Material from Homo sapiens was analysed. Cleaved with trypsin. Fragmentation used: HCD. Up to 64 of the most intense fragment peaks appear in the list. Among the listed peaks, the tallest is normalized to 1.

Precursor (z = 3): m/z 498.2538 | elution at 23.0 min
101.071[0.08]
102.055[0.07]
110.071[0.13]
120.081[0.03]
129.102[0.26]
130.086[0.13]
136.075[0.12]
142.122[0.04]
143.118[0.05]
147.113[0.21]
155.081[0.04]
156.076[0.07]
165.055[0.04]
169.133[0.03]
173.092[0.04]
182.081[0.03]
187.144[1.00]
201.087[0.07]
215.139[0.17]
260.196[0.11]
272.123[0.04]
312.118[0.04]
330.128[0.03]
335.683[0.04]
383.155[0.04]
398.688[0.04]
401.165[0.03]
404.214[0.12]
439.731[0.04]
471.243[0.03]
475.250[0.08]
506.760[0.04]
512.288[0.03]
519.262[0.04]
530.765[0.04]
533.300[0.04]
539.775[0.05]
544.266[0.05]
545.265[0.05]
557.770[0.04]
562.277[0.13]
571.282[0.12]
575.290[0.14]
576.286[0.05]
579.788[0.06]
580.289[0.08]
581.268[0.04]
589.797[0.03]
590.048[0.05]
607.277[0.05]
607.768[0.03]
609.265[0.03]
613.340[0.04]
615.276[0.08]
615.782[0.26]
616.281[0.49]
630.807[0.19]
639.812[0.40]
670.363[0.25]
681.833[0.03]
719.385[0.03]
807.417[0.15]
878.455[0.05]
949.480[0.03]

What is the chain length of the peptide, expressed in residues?
It contains 14 residues.

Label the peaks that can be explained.
ion	m/z
y_1+	156.076
y_4+	512.288
y_5+	613.340
y_6+	670.363
y_6++	335.683
y_7+	807.417
y_7++	404.214
y_8+	878.455
y_8++	439.731
y_9++	475.250
y_10++	539.775
y_11++	575.290
y_12++	639.812
b_2+	215.139
b_5+	544.266
y_10-H2O++	530.765
y_12-H2O++	630.807
a_2+	187.144
int. EA-CO	173.092
int. EA	201.087
int. AEA	272.123
int. EAE-H2O	312.118
int. EAE	330.128
int. EAEA	401.165
imm E	102.055
imm H	110.071

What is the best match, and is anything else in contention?
TIEAEAAHGTVTRH
Estimated confidence: firm, 99%

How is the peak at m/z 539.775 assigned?
The peak at m/z 539.775 belongs to y_10++, i.e. the last 10 residues (EAAHGTVTRH), charge 2+.

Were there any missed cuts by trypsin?
The missed-cleavage count is 1, with no cut after R13.

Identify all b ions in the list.
b2 and b5.

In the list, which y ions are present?
y1, y4, y5, y6, y7, y8, y9, y10, y11 and y12.